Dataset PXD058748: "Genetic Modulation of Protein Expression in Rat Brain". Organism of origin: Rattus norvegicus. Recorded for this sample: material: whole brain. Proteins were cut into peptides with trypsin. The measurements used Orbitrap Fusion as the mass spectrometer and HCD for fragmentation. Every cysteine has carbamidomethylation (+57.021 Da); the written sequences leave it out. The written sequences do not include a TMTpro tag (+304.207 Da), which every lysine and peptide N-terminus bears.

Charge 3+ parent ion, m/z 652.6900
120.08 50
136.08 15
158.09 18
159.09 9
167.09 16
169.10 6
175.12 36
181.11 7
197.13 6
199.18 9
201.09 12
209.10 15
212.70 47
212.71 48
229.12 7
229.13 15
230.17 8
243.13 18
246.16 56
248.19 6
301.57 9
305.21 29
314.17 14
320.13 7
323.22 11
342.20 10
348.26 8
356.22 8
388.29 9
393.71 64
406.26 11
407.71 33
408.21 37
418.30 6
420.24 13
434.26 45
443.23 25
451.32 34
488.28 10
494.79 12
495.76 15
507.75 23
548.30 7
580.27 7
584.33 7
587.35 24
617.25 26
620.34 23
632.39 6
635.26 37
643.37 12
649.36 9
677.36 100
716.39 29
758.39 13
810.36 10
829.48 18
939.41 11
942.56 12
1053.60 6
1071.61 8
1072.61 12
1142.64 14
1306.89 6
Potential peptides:
1. EWGHAELLEVLEAR: 0.99
Modified residues: only the fixed ones
Chemical formula: C82[13C]7H139N21[15N]2O26
Explained intensity: 52%
Bonds covered: 12 of 13
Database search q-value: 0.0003
Measured neutral mass: 1955.048 Da
Peak identities: {"y(1)": 175.12, "y(2)": 246.16, "y(4)": 488.28, "y(5)": 587.35, "y(6)": 716.39, "y(7)": 829.48, "y(8)": 942.56, "y(9)": 1071.61, "y(10)": 1142.64, "b(1)": 434.26, "b(2)": 620.34, "b(3)": 677.36, "b(4)++": 407.71, "b(5)++": 443.23, "b(6)++": 507.75, "y(1)-NH3": 158.09, "y(2)-NH3": 229.13, "y(9)-H2O": 1053.60, "a(1)": 406.26, "a(3)": 649.36, "int HA-CO": 181.11, "int AE": 201.09, "int HA": 209.10, "int EV": 229.12, "int EL": 243.13, "int AEL": 314.17, "int LEV": 342.20, "int ELL": 356.22, "imm. W": 159.09, "intact tag": 305.21}